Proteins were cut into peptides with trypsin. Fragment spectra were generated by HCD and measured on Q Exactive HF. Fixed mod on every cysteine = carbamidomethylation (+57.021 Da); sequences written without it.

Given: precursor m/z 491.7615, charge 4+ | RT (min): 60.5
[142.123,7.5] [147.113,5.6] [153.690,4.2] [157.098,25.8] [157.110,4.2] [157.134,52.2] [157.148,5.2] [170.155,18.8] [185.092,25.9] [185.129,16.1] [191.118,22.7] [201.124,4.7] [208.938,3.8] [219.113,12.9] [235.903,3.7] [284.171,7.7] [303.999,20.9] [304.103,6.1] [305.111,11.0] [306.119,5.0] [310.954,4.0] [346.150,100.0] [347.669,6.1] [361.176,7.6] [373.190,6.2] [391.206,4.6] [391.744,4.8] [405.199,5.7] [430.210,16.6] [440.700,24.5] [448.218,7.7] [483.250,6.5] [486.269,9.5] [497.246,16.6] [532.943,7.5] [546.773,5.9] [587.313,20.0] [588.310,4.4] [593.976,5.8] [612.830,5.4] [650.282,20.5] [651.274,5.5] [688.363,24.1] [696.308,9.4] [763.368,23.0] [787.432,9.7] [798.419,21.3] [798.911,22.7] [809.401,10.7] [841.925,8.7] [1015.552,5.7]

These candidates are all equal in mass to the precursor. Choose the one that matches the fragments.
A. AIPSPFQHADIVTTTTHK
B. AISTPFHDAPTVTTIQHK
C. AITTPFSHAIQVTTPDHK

A fits best. Ion types: b and y; matched: 11 for A, 4 for B and 4 for C.

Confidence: 99%
Interpreted peaks: 147.11 = y1, 284.17 = y2, 486.27 = y4, 587.31 = y5, 688.36 = y6, 787.43 = y7, 1015.55 = y9, 798.42 = y14^2, 841.93 = y15^2, 593.98 = y16^3, 185.13 = b2, 157.13 = a2, 373.19 = int. PFQ, 405.20 = int. TTTT, 696.31 = int. PFQHAD